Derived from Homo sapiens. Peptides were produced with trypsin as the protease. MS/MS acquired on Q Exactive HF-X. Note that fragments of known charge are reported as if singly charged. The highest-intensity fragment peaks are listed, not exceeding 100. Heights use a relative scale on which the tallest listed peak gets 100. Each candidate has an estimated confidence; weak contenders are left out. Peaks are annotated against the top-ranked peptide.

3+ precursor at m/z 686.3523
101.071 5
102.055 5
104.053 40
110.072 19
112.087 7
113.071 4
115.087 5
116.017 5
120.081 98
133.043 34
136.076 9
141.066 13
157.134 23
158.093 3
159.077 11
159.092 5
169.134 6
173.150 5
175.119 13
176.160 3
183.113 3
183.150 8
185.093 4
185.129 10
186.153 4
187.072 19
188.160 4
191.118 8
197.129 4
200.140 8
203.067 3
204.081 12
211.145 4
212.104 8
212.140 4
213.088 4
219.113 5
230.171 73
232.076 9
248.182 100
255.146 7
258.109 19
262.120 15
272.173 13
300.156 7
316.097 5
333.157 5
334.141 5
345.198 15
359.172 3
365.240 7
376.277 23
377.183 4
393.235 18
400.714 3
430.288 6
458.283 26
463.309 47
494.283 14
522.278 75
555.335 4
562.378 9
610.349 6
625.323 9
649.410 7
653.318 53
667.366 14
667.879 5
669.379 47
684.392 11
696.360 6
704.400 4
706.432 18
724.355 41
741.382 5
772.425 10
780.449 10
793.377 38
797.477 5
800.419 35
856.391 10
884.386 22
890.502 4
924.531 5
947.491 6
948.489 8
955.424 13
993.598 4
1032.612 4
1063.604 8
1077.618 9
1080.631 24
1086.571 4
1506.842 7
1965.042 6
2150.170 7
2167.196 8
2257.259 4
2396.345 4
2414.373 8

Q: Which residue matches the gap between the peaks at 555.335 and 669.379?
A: Delta = 114.044; match: asparagine (N) (residue mass 114.043).

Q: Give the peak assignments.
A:
y1 +K(+229.16)	376.277
y2 +S	463.309
y3 +V	562.378
y4 +S	649.410
y5 +G	706.432
b1 +(+229.16)-D	345.198
b2 +I	458.283
b3 +P	555.335
b4 +N	669.379
b5 +M	800.419
b6 +F	947.491
a2	430.288
a5	772.425
immonium M	104.053
immonium F	120.081
cleaved tag	230.171

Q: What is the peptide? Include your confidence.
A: (+229.16)-DIPNMFMDSAGSVSK(+229.16), 99%

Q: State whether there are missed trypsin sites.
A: There are none.

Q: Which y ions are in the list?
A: y1, y2, y3, y4 and y5.

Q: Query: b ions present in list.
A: b1, b2, b3, b4, b5 and b6.

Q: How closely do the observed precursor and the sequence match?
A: Since the calculated m/z is 686.3531, the error works out to -1.2 ppm.